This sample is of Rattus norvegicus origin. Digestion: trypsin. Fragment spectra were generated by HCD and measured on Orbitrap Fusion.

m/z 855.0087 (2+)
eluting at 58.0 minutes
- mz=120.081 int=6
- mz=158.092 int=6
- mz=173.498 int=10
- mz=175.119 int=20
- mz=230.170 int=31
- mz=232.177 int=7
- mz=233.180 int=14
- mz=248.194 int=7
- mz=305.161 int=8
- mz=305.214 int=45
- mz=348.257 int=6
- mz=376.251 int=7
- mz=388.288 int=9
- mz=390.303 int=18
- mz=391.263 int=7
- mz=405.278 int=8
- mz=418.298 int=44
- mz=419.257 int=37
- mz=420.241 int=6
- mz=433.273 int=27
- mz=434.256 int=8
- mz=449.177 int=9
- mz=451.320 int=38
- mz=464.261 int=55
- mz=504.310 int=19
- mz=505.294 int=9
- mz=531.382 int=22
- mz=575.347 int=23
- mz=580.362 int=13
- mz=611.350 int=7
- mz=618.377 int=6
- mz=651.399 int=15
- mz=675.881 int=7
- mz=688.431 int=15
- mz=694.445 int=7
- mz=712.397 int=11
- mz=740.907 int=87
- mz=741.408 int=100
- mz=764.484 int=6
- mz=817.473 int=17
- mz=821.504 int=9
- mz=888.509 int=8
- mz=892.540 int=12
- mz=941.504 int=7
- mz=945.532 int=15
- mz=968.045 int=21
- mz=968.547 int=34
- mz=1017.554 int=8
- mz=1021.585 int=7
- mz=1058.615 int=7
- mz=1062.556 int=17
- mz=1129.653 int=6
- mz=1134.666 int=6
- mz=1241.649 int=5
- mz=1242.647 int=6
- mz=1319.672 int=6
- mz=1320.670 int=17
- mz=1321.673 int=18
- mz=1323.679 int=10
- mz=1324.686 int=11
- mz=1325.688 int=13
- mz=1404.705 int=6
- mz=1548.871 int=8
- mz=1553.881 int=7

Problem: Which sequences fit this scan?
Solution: {"(tmtpro)-QAALEAGLAEK(tmtpro)": "99%"}

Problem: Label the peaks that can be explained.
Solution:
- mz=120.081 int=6 [?]
- mz=158.092 int=6 [?]
- mz=173.498 int=10 [?]
- mz=175.119 int=20 [?]
- mz=230.170 int=31 [?]
- mz=232.177 int=7 [?]
- mz=233.180 int=14 [?]
- mz=248.194 int=7 [?]
- mz=305.161 int=8 [?]
- mz=305.214 int=45 [tag ion]
- mz=348.257 int=6 [?]
- mz=376.251 int=7 [?]
- mz=388.288 int=9 [?]
- mz=390.303 int=18 [?]
- mz=391.263 int=7 [?]
- mz=405.278 int=8 [a1]
- mz=418.298 int=44 [?]
- mz=419.257 int=37 [?]
- mz=420.241 int=6 [?]
- mz=433.273 int=27 [b1]
- mz=434.256 int=8 [?]
- mz=449.177 int=9 [?]
- mz=451.320 int=38 [y1]
- mz=464.261 int=55 [?]
- mz=504.310 int=19 [b2]
- mz=505.294 int=9 [?]
- mz=531.382 int=22 [?]
- mz=575.347 int=23 [b3]
- mz=580.362 int=13 [y2]
- mz=611.350 int=7 [?]
- mz=618.377 int=6 [?]
- mz=651.399 int=15 [y3]
- mz=675.881 int=7 [?]
- mz=688.431 int=15 [b4]
- mz=694.445 int=7 [?]
- mz=712.397 int=11 [?]
- mz=740.907 int=87 [?]
- mz=741.408 int=100 [?]
- mz=764.484 int=6 [y4]
- mz=817.473 int=17 [b5]
- mz=821.504 int=9 [y5]
- mz=888.509 int=8 [b6]
- mz=892.540 int=12 [y6]
- mz=941.504 int=7 [?]
- mz=945.532 int=15 [b7]
- mz=968.045 int=21 [?]
- mz=968.547 int=34 [?]
- mz=1017.554 int=8 [?]
- mz=1021.585 int=7 [y7]
- mz=1058.615 int=7 [b8]
- mz=1062.556 int=17 [?]
- mz=1129.653 int=6 [b9]
- mz=1134.666 int=6 [y8]
- mz=1241.649 int=5 [?]
- mz=1242.647 int=6 [?]
- mz=1319.672 int=6 [?]
- mz=1320.670 int=17 [?]
- mz=1321.673 int=18 [?]
- mz=1323.679 int=10 [?]
- mz=1324.686 int=11 [?]
- mz=1325.688 int=13 [?]
- mz=1404.705 int=6 [?]
- mz=1548.871 int=8 [?]
- mz=1553.881 int=7 [?]